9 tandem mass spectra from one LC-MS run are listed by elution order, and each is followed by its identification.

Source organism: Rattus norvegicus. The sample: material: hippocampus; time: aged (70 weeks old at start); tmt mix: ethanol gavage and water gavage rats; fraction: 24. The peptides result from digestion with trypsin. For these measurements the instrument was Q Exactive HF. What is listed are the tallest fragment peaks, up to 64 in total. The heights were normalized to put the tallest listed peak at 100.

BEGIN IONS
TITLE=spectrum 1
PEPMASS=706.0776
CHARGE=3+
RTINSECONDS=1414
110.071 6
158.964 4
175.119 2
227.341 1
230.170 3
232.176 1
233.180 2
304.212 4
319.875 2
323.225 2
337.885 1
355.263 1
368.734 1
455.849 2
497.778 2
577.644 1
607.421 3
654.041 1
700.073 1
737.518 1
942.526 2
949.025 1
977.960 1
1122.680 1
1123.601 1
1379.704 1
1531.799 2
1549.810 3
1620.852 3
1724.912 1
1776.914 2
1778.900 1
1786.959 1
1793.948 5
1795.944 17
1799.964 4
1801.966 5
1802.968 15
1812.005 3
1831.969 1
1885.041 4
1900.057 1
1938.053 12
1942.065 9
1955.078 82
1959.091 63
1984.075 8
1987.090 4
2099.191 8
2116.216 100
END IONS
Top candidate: [+304.2071]-K[+304.2071]QQEEEEK[+304.2071]R, probability 90%
Molecular formula: C72[13C]21H157N19[15N]6O29 | Precursor error: +0.2 ppm | Species: Rattus norvegicus | Measured neutral mass: 2115.211 Da
Marked peaks: 2116.216 = precursor, 304.212 = y2^2+, 607.421 = y2, 175.119 = y1, 497.778 = y5^2+, 1379.704 = y8, 737.518 = b1, 368.734 = y3^2+, 700.073 = precursor-H2O^3+, 1122.680 = b4, 1123.601 = y6

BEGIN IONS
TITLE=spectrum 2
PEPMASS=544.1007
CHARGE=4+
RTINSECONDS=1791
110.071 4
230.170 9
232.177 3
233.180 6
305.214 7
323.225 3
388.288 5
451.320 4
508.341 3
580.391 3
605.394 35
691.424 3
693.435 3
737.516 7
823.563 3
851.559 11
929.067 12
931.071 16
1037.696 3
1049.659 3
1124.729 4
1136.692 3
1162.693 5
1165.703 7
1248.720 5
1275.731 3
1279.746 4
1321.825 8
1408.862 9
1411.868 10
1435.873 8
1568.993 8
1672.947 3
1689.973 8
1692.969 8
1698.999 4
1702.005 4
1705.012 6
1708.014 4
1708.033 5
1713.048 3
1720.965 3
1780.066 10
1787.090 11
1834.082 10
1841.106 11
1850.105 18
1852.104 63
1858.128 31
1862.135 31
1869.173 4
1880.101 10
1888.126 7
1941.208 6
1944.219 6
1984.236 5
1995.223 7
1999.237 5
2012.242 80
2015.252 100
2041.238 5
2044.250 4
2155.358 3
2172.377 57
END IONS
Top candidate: [+304.2071]-K[+304.2071]NPTSK[+304.2071]PGK[+304.2071], probability 90%
Molecular formula: C73[13C]28H173N17[15N]8O25 | Precursor error: +0.0 ppm | Species: Rattus norvegicus | Measured neutral mass: 2172.374 Da
Marked peaks: 605.394 = y3, 851.559 = b2, 1568.993 = b6, 737.516 = b1, 305.214 = intact tag, 1124.729 = y5, 451.320 = y1, 1136.692 = b5, 1049.659 = b4, 508.341 = y2, 1037.696 = y4, 823.563 = a2

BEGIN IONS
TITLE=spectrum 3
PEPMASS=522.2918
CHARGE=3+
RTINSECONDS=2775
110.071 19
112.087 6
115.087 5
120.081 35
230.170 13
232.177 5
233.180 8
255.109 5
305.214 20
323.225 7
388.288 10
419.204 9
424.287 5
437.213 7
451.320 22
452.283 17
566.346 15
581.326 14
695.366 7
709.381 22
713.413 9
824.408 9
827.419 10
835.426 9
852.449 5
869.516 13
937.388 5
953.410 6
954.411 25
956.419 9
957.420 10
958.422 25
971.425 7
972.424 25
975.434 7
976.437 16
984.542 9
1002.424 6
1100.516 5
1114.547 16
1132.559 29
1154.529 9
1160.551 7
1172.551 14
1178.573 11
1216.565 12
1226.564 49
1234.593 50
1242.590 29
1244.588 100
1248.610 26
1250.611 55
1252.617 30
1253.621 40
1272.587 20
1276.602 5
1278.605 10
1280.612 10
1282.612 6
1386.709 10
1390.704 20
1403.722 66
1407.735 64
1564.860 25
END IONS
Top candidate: [+304.2071]-FEDRFDK[+304.2071], probability 90%
Molecular formula: C59[13C]14H111N13[15N]4O20 | Precursor error: -0.4 ppm | Species: Rattus norvegicus | Measured neutral mass: 1563.854 Da
Marked peaks: 120.081 = imm(F), 1564.860 = precursor, 451.320 = y1, 305.214 = intact tag, 452.283 = b1, 1114.547 = b6, 566.346 = y2, 581.326 = b2, 869.516 = y4, 835.426 = b4-NH3, 713.413 = y3, 984.542 = y5, 112.087 = imm(R-NH3), 424.287 = a1, 852.449 = b4

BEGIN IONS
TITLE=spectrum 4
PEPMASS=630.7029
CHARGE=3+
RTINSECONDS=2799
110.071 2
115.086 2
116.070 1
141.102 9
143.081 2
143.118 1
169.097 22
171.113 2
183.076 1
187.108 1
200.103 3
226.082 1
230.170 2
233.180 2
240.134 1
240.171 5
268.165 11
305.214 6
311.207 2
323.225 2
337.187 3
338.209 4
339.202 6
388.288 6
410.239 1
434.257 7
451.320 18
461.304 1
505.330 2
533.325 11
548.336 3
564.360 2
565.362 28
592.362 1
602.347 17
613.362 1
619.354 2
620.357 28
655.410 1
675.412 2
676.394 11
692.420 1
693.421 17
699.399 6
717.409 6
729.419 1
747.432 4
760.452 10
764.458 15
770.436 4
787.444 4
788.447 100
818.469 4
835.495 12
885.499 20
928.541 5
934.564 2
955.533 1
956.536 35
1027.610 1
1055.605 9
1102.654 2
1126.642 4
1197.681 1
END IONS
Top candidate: [+304.2071]-EVSPAPAVAAQNK[+304.2071], probability 99%
Molecular formula: C71[13C]14H142N18[15N]4O25 | Precursor error: +0.1 ppm | Species: Rattus norvegicus | Measured neutral mass: 1889.087 Da
Marked peaks: 788.447 = b5, 956.536 = b7, 620.357 = b3, 565.362 = y2, 169.097 = internal-PA, 885.499 = b6, 451.320 = y1, 693.421 = y3, 602.347 = b3-H2O, 764.458 = y4, 835.495 = y5, 676.394 = y3-NH3, 533.325 = b2, 268.165 = internal-PAV, 760.452 = a5, 141.102 = internal-PA-CO, 1055.605 = b8, 434.257 = b1, 717.409 = b4, 699.399 = b4-H2O, 305.214 = intact tag, 339.202 = internal-APAV, 928.541 = a7, 770.436 = b5-H2O, 818.469 = y5-NH3, 747.432 = y4-NH3, 1126.642 = b9, 548.336 = y2-NH3, 337.187 = internal-PAPA, 200.103 = internal-AQ, 1102.654 = y8, 934.564 = y6, 675.412 = y3-H2O, 171.113 = internal-AV, 143.081 = internal-AA, 115.086 = internal-AA-CO, 505.330 = a2, 187.108 = internal-VS, 1027.610 = a8, 410.239 = internal-PAVAA, 143.118 = internal-AV-CO, 1197.681 = b10, 240.134 = internal-APA, 592.362 = a3

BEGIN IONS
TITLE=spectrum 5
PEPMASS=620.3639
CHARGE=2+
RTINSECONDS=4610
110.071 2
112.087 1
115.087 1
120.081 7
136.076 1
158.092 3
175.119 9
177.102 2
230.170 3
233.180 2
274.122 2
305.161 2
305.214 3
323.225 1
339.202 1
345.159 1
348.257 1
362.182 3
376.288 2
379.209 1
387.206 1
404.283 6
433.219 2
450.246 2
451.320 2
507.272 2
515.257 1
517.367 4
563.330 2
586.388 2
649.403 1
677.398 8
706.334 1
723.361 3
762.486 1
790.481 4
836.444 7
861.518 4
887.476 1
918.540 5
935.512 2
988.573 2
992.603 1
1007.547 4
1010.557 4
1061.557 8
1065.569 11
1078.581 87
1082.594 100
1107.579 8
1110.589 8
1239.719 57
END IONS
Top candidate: [+304.2071]-VLC[+57.0215]LAGFR, probability 99%
Molecular formula: C50[13C]7H95N13[15N]2O13S | Precursor error: +0.2 ppm | Species: Rattus norvegicus | Measured neutral mass: 1238.713 Da
Marked peaks: 1239.719 = precursor, 175.119 = y1, 677.398 = b3, 836.444 = y7, 120.081 = imm(F), 404.283 = b1, 918.540 = b6, 517.367 = b2, 790.481 = b4, 861.518 = b5, 158.092 = y1-NH3, 305.214 = intact tag, 723.361 = y6, 362.182 = y6^2+, 376.288 = a1, 563.330 = y5, 450.246 = y4, 433.219 = y4-NH3, 305.161 = y2-NH3, 379.209 = y3, 762.486 = a4, 706.334 = y6-NH3, 649.403 = a3, 112.087 = imm(R-NH3)

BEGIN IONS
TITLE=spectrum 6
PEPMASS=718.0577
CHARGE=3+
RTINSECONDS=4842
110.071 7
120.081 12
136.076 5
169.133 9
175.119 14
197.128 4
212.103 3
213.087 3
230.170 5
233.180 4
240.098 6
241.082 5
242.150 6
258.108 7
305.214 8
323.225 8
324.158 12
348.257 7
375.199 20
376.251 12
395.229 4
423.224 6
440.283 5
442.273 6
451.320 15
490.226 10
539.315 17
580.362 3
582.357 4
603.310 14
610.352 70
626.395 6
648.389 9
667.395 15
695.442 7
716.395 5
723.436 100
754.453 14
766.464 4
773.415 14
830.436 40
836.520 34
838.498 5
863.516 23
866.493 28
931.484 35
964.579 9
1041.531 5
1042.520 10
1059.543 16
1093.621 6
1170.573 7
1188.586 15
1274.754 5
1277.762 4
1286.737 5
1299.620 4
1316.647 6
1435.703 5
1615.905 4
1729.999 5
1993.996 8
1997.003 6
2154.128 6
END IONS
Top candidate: [+304.2071]-AYALLQEQTGGIIDAER, probability 99%
Molecular formula: C88[13C]7H155N23[15N]2O31 | Precursor error: +0.8 ppm | Species: Rattus norvegicus | Measured neutral mass: 2151.151 Da
Marked peaks: 723.436 = b4, 610.352 = b3, 830.436 = y8, 931.484 = y9, 836.520 = b5, 375.199 = y3, 539.315 = b2, 1059.543 = y10, 1188.586 = y11, 603.310 = y5, 175.119 = y1, 773.415 = y7, 376.251 = b1, 1042.520 = y10-NH3, 490.226 = y4, 964.579 = b6, 305.214 = intact tag, 695.442 = a4, 1170.573 = y11-H2O, 258.108 = internal-QE, 348.257 = a1, 242.150 = internal-LQ, 1093.621 = b7, 1316.647 = y12, 240.098 = internal-QE-H2O, 136.076 = imm(Y), 716.395 = y6, 1041.531 = y10-H2O, 1299.620 = y12-NH3, 582.357 = a3

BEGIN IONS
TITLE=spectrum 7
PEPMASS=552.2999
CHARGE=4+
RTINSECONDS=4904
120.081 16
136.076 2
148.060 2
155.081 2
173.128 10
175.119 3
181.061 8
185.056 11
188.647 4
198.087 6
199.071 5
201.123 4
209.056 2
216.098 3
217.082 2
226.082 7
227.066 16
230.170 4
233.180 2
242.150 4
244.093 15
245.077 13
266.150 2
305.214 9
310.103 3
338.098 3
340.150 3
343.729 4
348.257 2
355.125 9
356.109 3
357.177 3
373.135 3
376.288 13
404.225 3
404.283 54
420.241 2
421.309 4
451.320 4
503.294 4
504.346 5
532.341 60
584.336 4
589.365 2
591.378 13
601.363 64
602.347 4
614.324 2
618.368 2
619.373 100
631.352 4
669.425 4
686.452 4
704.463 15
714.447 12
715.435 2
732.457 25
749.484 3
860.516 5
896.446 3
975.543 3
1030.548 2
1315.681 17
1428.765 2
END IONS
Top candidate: [+304.2071]-DLRPDEVADLFQVTQR, probability 90%
Molecular formula: C90[13C]7H157N25[15N]2O31 | Precursor error: -0.4 ppm | Species: Rattus norvegicus | Measured neutral mass: 2205.170 Da
Marked peaks: 1315.681 = b9, 120.081 = imm(F), 305.214 = intact tag, 631.352 = y5, 503.294 = y4, 404.225 = y3, 175.119 = y1, 1030.548 = b6, 614.324 = y5-NH3, 420.241 = b1, 1428.765 = b10

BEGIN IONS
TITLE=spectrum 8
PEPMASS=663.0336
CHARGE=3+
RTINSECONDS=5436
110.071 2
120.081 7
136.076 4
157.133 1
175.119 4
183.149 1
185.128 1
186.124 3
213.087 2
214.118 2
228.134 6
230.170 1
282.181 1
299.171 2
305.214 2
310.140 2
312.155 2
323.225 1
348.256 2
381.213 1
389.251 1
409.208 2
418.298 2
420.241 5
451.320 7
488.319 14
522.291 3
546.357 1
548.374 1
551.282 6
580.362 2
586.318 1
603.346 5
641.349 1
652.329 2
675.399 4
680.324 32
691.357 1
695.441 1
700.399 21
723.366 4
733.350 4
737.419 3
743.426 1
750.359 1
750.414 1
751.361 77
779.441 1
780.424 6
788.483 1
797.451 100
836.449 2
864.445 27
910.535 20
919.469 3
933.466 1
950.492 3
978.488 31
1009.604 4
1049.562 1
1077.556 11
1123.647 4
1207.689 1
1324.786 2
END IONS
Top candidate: [+304.2071]-DMEALNVLPPDVLTR, probability 99%
Molecular formula: C81[13C]7H148N20[15N]2O27S | Precursor error: +0.5 ppm | Measured neutral mass: 1986.079 Da
Marked peaks: 797.451 = y7, 751.361 = b4, 680.324 = b3, 978.488 = b6, 864.445 = b5, 700.399 = y6, 910.535 = y8, 488.319 = y4, 1077.556 = b7, 780.424 = y7-NH3, 228.134 = internal-LN, 551.282 = b2, 420.241 = b1, 603.346 = y5, 1123.647 = y10, 1009.604 = y9, 723.366 = a4, 175.119 = y1, 733.350 = b4-H2O, 950.492 = a6, 186.124 = y3-H2O^2+, 522.291 = internal-PPDVL, 836.449 = a5, 409.208 = internal-PPDV, 652.329 = a3, 305.214 = intact tag, 310.140 = internal-PPD, 312.155 = internal-PDV, 299.171 = internal-ALN, 214.118 = internal-NV, 213.087 = internal-PD, 586.318 = y5-NH3, 389.251 = y3, 157.133 = internal-AL-CO, 779.441 = y7-H2O, 185.128 = internal-AL, 1049.562 = a7

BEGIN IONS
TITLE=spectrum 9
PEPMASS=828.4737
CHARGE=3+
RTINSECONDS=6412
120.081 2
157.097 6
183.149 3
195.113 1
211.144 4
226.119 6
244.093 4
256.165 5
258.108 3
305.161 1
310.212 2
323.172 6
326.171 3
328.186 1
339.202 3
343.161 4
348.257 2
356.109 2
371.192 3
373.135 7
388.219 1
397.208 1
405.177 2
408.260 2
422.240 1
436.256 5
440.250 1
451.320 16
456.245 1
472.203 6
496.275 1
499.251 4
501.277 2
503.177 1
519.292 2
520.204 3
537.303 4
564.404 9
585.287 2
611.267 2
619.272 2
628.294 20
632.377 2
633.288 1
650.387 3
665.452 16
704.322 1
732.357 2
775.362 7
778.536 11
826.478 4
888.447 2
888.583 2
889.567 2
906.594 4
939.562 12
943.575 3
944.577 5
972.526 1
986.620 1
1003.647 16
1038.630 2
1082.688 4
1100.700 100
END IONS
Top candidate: [+304.2071]-VFGFAIVATSTLNMLIPSAAR, probability 90%
Molecular formula: C108[13C]7H188N26[15N]2O30S | Precursor error: +2.0 ppm | Species: Rattus norvegicus | Measured neutral mass: 2482.399 Da
Marked peaks: 939.562 = b6, 826.478 = b5, 501.277 = y5, 120.081 = imm(F), 1038.630 = b7, 972.526 = y9